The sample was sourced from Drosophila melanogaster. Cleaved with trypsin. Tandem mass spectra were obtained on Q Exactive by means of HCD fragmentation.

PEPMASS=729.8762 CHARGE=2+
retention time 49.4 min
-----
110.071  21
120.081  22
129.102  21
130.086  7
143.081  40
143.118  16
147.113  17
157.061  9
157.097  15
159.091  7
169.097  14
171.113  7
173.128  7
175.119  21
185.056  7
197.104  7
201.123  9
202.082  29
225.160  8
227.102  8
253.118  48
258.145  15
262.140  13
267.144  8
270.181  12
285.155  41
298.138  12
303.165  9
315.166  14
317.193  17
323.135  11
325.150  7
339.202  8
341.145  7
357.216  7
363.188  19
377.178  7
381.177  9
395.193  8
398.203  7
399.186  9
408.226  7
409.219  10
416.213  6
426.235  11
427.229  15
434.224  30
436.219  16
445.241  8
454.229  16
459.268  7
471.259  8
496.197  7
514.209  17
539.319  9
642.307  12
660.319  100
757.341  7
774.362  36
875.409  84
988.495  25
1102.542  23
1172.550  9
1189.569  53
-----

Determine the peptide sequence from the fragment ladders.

Given a precursor m/z of 729.8762 and a charge of 2+, the neutral mass equals 1457.738 Da.

y series from the C-terminal end, starting value H2O + H+ (19.018):
y1 147.113: +128.095 = K
y2 262.140: +115.027 = D
y3 363.188: +101.048 = T
y4 434.224: +71.036 = A
y6 660.319: +226.095 = possibly E + P
y7 774.362: +114.043 = N
y8 875.409: +101.047 = T
y9 988.495: +113.086 = L/I
y10 1102.542: +114.047 = N
y11 1189.569: +87.027 = S
Last y -> MH+ (whole peptide): 269.18 = possibly L/I + R

From the N-terminus, the b series, with one proton (1.007) as its origin:
b ion 157.097: +156.090 = possibly R, or G + V
b ion 270.181: +113.084 = L/I
b ion 357.216: +87.035 = S
b ion 471.259: +114.043 = N

These steps get as far as <gap 156.090>LSNLTN<gap 226.095>ATDK, leaving the gaps open. I and L are not distinguished.

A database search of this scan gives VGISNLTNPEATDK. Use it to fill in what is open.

156.090: VG, 156.090 by calculation
226.095: PE, 226.095 by calculation
Peptide mass: 1457.736 Da (calculated).

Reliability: secure
Identified fragments:
- 129.102: a2
- 130.086: y1-NH3
- 143.118: int. GI-CO
- 147.113: y1
- 157.097: b2
- 171.113: int. GI
- 173.128: int. IS-CO
- 201.123: int. IS
- 202.082: int. SN
- 227.102: int. PE
- 258.145: int. GIS
- 262.140: y2
- 270.181: b3
- 298.138: int. PEA
- 315.166: int. ISN
- 323.135: int. NPE-H2O
- 339.202: b4-H2O
- 341.145: int. NPE
- 357.216: b4
- 363.188: y3
- 399.186: int. PEAT
- 416.213: y4-H2O
- 426.235: int. LTNP
- 434.224: y4
- 454.229: b5-NH3
- 471.259: b5
- 642.307: y6-H2O
- 660.319: y6
- 757.341: y7-NH3
- 774.362: y7
- 875.409: y8
- 988.495: y9
- 1102.542: y10
- 1172.550: y11-NH3
- 1189.569: y11